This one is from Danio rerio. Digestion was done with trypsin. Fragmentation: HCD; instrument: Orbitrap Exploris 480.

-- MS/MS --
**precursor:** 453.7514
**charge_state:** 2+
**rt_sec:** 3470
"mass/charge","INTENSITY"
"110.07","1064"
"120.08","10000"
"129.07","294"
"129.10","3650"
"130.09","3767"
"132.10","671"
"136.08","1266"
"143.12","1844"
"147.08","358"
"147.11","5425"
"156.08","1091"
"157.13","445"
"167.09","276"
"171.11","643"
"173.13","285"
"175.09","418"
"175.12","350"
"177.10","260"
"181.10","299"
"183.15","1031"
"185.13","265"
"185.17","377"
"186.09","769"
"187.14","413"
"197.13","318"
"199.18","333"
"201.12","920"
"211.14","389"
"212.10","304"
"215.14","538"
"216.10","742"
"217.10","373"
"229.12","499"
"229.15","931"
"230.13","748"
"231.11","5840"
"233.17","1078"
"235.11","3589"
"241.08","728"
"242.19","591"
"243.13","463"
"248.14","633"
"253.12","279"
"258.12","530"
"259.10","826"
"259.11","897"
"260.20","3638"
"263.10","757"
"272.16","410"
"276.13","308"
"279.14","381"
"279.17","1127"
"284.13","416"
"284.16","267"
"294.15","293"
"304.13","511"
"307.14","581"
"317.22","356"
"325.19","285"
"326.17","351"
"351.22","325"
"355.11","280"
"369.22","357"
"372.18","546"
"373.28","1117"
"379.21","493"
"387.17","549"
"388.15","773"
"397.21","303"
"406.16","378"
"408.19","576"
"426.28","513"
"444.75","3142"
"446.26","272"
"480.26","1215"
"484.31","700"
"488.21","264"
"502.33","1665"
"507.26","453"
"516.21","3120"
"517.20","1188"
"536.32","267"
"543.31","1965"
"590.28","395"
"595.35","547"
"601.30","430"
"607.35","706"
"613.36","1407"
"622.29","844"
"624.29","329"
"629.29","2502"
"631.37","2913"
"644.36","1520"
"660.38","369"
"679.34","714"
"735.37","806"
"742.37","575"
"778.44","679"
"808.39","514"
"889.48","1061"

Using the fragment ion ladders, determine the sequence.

The 2+ precursor at m/z 453.7514 corresponds to a neutral mass of 905.488 Da.

y series, read from the C-terminus, starting from water plus a proton (19.018):
y1 147.11: +128.09 = K
y2 260.20: +113.09 = L/I
y3 373.28: +113.08 = L/I
y4 502.33: +129.05 = E
y5 631.37: +129.04 = E
y6 778.44: +147.07 = F
Difference between MH+ and the last y ion: 128.06 = Q

The sequence assigned to this spectrum is QFEEILK, and its computed mass is 905.486 Da. Telling L from I takes more than these masses.

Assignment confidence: 99%
Annotated peaks:
147.11,y1 +K
260.20,y2 +L
373.28,y3 +I
502.33,y4 +E
631.37,y5 +E
778.44,y6 +F
276.13,b2 +QF
129.10,y1-H2O
130.09,y1-NH3
242.19,y2-H2O
484.31,y4-H2O
613.36,y5-H2O
258.12,b2-H2O
259.11,b2-NH3
387.17,b3-H2O
388.15,b3-NH3
516.21,b4-H2O
629.29,b5-H2O
248.14,a2
444.75,p-H2O^2
215.14,internal-EI-CO
243.13,internal-EI
372.18,internal-EEI
406.16,internal-FEE
120.08,F immonium